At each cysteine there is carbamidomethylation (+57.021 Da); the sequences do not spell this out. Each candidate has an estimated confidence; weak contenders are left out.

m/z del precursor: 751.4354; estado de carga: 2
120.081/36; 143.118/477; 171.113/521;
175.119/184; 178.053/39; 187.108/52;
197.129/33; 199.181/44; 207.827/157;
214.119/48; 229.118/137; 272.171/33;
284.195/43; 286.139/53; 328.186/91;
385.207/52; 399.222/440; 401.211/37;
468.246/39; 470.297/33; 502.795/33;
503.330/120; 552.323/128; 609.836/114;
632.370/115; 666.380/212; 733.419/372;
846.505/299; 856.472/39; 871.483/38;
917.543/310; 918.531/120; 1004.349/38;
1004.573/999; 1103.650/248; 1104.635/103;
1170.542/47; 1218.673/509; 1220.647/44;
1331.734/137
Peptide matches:
1. AVIDVSALTESIKR (99%)
PTMs: none | Elemental formula: C65H116N18O22 | Precursor mass error: +3.4 ppm | Matched intensity: 84% | Backbone bonds with an ion: 10 of 13 | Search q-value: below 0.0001
Ions assigned: 143.118 a2 | 171.113 b2 | 175.119 y1 | 187.108 int(VS) | 229.118 int(ID) | 284.195 b3 | 328.186 int(VID) | 399.222 b4 | 502.795 y9^2+ | 503.330 y4 | 552.323 y10^2+ | 609.836 y11^2+ | 632.370 y5 | 666.380 y12^2+ | 733.419 y6 | 846.505 y7 | 917.543 y8 | 1004.573 y9 | 1103.650 y10 | 1218.673 y11 | 1331.734 y12

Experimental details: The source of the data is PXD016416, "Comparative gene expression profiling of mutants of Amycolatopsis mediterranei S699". The sample is from Amycolatopsis mediterranei S699. Conditions of this sample: material: cells. Proteins were proteolysed with trypsin. Note that the instrument was Q Exactive.